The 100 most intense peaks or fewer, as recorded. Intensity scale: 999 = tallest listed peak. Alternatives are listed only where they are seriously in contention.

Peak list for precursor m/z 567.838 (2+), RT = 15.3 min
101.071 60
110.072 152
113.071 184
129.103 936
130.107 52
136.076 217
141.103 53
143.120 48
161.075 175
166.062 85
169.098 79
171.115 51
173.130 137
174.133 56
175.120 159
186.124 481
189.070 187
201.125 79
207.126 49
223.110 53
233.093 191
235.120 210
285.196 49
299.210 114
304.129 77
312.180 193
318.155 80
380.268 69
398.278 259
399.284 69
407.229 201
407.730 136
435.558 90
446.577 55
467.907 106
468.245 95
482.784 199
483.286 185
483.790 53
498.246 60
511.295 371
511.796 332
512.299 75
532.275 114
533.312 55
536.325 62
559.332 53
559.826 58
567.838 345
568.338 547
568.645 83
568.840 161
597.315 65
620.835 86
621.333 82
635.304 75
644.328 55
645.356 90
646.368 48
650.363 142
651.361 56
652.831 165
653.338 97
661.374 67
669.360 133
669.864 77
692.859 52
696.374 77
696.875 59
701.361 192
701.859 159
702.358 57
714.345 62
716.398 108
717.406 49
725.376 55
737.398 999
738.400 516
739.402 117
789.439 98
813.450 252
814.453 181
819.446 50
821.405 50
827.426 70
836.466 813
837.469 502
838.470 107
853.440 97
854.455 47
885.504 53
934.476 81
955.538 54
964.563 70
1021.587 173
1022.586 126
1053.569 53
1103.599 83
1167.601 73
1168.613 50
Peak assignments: a2 at 143.120; b2 at 171.115; y1 at 175.120; int GKV at 285.196; b3 at 299.210; b4-H2O at 380.268; b4 at 398.278; b4 13C at 399.284; y8^2 at 482.784; y8^2 13C at 483.286; y8^2 13C2 at 483.790; y9^2 at 511.295; y9^2 13C at 511.796; y9^2 13C2 at 512.299; y4 at 536.325; precursor^2 at 567.838; y5 at 650.363; y5 13C at 651.361; y6 at 737.398; y6 13C at 738.400; y6 13C2 at 739.402; y7-NH3 at 819.446; y7 at 836.466; y7 13C at 837.469; y7 13C2 at 838.470; y8 at 964.563; y9 at 1021.587; y9 13C at 1022.586
Leading candidate: IGKVSNTFLR [high, 99%]
PTMs: none | Formula: C51H87N15O14 | Bond coverage: 7 of 9 | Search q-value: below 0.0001 | Species: Acididesulfobacillus acetoxydans | Stretches of unproven order: T7-L9
Apparently also in the isolation window: YSAPALGEAAGK/2 at m/z 567.80, with y6 at 532.275; y7 at 645.356; y8 at 716.398; y9 at 813.450

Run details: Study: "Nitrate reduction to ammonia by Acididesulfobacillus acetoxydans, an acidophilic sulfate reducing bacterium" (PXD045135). Organism of origin: Acididesulfobacillus acetoxydans. Conditions of this sample: strain: DSM 29876; material: cells; medium: anoxic basal medium with glycerol and yeast extract; time: mid-exponential phase; treatment: sulfate as electron acceptor (20 mM sulfate). Protease used: trypsin. The instrument was Orbitrap Exploris 480, and the fragmentation method was HCD.